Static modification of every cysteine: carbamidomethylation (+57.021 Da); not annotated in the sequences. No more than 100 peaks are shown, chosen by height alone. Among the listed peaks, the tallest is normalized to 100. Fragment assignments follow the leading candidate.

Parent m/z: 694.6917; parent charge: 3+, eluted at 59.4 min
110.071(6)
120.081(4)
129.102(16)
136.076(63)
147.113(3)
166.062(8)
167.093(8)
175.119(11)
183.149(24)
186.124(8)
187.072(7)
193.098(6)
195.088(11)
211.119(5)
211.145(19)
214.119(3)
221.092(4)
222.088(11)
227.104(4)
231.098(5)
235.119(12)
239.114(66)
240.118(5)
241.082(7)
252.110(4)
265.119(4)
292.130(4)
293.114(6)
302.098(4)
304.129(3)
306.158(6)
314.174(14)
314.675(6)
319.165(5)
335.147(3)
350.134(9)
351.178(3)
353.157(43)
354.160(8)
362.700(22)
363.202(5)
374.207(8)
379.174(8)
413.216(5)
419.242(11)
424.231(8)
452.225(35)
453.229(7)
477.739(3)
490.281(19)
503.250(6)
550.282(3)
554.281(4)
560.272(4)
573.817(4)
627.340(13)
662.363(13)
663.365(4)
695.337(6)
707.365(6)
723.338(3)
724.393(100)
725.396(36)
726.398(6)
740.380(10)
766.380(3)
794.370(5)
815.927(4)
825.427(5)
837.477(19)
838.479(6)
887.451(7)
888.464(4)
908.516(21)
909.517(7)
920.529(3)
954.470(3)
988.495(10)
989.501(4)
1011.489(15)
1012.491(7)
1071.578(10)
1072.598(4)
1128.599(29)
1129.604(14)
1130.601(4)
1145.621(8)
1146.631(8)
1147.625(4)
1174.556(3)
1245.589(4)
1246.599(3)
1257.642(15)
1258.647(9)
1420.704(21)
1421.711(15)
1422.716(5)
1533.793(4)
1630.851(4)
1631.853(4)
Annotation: 110.071 [H immonium]; 136.076 [Y immonium]; 175.119 [y1]; 183.149 [internal PI-CO]; 186.124 [internal NV-CO]; 187.072 [internal EG]; 193.098 [internal GY-CO]; 211.119 [a2]; 211.145 [internal PI]; 214.119 [internal NV]; 221.092 [internal GY]; 235.119 [internal PH]; 239.114 [b2]; 240.118 [b2 13C]; 252.110 [internal HN]; 265.119 [internal YE-CO]; 292.130 [internal GYA]; 293.114 [internal YE]; 306.158 [y2]; 314.174 [y5^2]; 314.675 [y5^2 13C]; 335.147 [b3-H2O]; 350.134 [internal YEG]; 351.178 [internal HNV]; 353.157 [b3]; 354.160 [b3 13C]; 362.700 [y6^2]; 363.202 [y6^2 13C]; 374.207 [internal PIY]; 413.216 [b7^2]; 419.242 [y3]; 424.231 [a4]; 452.225 [b4]; 453.229 [internal HAIM]; 477.739 [b8^2]; 490.281 [y4]; 503.250 [internal PIYE]; 550.282 [internal PHAIM]; 560.272 [internal PIYEG]; 627.340 [y5]; 662.363 [b6]; 663.365 [b6 13C]; 707.365 [y6-NH3]; 723.338 [internal PIYEGY]; 724.393 [y6]; 725.396 [y6 13C]; 726.398 [y6 13C2]; 815.927 [y14^2]; 825.427 [b7]; 837.477 [y7]; 838.479 [y7 13C]; 908.516 [y8]; 909.517 [y8 13C]; 954.470 [b8]; 1011.489 [b9]; 1012.491 [b9 13C]; 1071.578 [y9]; 1128.599 [y10]; 1129.604 [y10 13C]; 1130.601 [y10 13C2]; 1174.556 [b10]; 1245.589 [b11]; 1246.599 [b11 13C]; 1257.642 [y11]; 1258.647 [y11 13C]; 1420.704 [y12]; 1421.711 [y12 13C]; 1422.716 [y12 13C2]; 1533.793 [y13]; 1630.851 [y14]; 1631.853 [y14 13C]
Suggested sequence: THNVPIYEGYALPHAIMR, 99%
Chemical formula: C95H144N26O25S
Theoretical neutral mass: 2081.0517 Da
Intensity explained: 83%
Bond coverage: 16 of 17
Neutral mass: 2081.053 Da
Order not shown by the fragments: T1-H2

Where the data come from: Sample: Homo sapiens. Fragmentation: HCD.